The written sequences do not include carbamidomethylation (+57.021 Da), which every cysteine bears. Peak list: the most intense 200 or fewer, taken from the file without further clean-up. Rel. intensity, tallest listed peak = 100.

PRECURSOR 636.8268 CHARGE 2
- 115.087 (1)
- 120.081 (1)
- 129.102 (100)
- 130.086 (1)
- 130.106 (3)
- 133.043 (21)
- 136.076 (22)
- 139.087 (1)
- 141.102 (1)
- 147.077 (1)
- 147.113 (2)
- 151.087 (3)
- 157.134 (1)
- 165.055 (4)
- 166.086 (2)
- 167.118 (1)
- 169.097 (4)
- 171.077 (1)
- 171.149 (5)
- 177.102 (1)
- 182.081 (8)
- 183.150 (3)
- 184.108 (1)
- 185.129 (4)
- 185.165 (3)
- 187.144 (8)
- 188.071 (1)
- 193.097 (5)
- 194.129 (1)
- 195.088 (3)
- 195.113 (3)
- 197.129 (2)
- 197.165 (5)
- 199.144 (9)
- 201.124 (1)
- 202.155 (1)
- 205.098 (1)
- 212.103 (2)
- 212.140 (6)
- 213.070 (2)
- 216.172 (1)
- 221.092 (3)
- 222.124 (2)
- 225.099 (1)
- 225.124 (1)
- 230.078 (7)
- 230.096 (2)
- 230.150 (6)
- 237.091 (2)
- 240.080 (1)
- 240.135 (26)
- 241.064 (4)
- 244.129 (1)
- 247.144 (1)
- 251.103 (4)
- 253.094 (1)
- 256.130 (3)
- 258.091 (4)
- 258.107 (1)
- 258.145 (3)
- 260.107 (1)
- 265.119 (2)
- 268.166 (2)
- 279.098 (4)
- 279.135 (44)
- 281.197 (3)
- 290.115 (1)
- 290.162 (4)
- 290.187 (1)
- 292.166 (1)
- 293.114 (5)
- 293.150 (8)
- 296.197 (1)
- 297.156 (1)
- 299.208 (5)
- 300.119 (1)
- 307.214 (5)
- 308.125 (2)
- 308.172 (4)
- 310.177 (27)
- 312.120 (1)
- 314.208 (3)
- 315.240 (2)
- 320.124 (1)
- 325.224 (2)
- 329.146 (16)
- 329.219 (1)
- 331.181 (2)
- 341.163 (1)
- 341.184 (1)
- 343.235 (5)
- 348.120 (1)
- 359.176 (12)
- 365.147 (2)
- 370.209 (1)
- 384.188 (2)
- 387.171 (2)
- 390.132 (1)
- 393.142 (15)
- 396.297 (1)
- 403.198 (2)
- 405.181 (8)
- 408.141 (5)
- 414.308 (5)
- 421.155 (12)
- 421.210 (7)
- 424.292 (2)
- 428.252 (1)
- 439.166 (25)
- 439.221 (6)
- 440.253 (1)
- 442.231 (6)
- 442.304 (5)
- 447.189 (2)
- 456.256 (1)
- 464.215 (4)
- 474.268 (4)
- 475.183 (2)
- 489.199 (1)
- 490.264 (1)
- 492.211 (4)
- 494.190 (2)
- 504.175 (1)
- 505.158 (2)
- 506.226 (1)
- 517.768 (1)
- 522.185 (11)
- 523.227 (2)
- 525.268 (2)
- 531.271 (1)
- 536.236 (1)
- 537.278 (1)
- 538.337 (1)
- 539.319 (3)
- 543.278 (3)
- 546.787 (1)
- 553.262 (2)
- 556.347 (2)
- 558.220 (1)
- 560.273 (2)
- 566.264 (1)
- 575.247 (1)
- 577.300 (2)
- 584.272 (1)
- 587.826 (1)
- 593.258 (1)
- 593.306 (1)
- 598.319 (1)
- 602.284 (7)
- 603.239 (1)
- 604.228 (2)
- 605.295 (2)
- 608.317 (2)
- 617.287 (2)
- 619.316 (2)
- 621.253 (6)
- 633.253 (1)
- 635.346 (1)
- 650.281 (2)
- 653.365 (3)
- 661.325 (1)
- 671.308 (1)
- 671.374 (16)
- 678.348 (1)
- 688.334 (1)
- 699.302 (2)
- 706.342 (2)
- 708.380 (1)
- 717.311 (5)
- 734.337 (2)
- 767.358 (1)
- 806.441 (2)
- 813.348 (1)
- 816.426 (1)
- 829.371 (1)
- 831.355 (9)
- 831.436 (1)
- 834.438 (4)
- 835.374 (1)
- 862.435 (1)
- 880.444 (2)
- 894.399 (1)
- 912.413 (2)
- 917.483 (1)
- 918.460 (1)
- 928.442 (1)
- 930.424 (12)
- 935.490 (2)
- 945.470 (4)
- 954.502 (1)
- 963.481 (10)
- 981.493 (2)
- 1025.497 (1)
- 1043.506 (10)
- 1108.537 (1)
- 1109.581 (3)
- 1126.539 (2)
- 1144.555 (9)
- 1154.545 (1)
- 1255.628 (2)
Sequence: KTIVNDYEKY
Posterior probability: 0.99
Elemental formula: C58H89N13O19
Monoisotopic mass: 1271.6398 Da
Precursor mass error: -0.6 ppm
Intensity explained: 35%
Cleavages seen: 9 of 9
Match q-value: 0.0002
Protein's organism: Caenorhabditis elegans
Specificity: one end was not made by the enzyme
Ions assigned:
182.08 y1
310.18 y2
439.22 y3
602.28 y4
717.31 y5
831.36 y6
930.42 y7
1043.51 y8
1144.56 y9
230.15 b2
343.24 b3
442.30 b4
556.35 b5
671.37 b6
834.44 b7
963.48 b8
292.17 y2-H2O
293.15 y2-NH3
421.21 y3-H2O
584.27 y4-H2O
699.30 y5-H2O
813.35 y6-H2O
912.41 y7-H2O
1025.50 y8-H2O
1126.54 y9-H2O
212.14 b2-H2O
325.22 b3-H2O
424.29 b4-H2O
538.34 b5-H2O
539.32 b5-NH3
653.37 b6-H2O
816.43 b7-H2O
945.47 b8-H2O
202.16 a2
315.24 a3
414.31 a4
806.44 a7
935.49 a8
296.20 int. TIV-H2O
314.21 int. TIV
329.15 int. VND
390.13 int. DYE-H2O
393.14 int. NDY
408.14 int. DYE
428.25 int. TIVN
442.23 int. IVND
492.21 int. VNDY
522.19 int. NDYE
536.24 int. DYEK
136.08 imm Y

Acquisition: Source species: Caenorhabditis elegans. The sample: strain: syp-4::ha(ie29); gfp::cosa-1(meIs8); genotype: HA-tagged SYP-4, GFP-tagged COSA-1; material: meiotic nuclei from germline; time: young adult (48 hours after L1); medium: peptone-enriched nematode growth medium with E. coli OP50; treatment: bait: anti-HA antibody (SYP-4::HA); extract: anti-HA immunoprecipitation, in-gel digestion. Proteins were proteolysed with chymotrypsin.